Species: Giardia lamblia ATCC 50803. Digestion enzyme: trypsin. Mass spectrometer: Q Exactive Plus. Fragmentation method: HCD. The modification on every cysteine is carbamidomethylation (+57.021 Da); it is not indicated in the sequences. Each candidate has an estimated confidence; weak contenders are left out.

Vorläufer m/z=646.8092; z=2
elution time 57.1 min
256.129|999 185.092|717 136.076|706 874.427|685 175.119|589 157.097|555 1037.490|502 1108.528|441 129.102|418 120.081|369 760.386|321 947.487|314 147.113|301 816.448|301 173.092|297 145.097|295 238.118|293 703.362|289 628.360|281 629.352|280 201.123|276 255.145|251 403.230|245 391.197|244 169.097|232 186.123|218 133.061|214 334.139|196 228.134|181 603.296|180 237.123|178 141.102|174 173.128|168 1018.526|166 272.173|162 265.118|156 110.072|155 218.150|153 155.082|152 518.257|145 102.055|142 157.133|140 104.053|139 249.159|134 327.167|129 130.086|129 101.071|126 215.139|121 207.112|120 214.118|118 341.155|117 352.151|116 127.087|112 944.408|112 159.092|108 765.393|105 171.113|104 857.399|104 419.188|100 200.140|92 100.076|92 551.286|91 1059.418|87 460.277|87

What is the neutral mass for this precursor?
1291.604 Da, found by subtracting 1.00728 from the m/z and multiplying the difference by 2.

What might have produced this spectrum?
SPAYNIEDIDR
Estimated confidence: confident

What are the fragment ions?
immonium E at 102.055, immonium Y at 136.076, PA-CO internal at 141.102, a(2) at 157.097, PA internal at 169.097, y(1) at 175.119, b(2) at 185.092, a(3) at 228.134, b(3)-H2O at 238.118, b(3) at 256.129, a(4) at 391.197, y(3) at 403.230, b(4) at 419.188, y(4) at 518.257, y(10)++ at 603.296, y(6) at 760.386, y(7)-NH3 at 857.399, y(7) at 874.427, y(8) at 1037.490, y(9) at 1108.528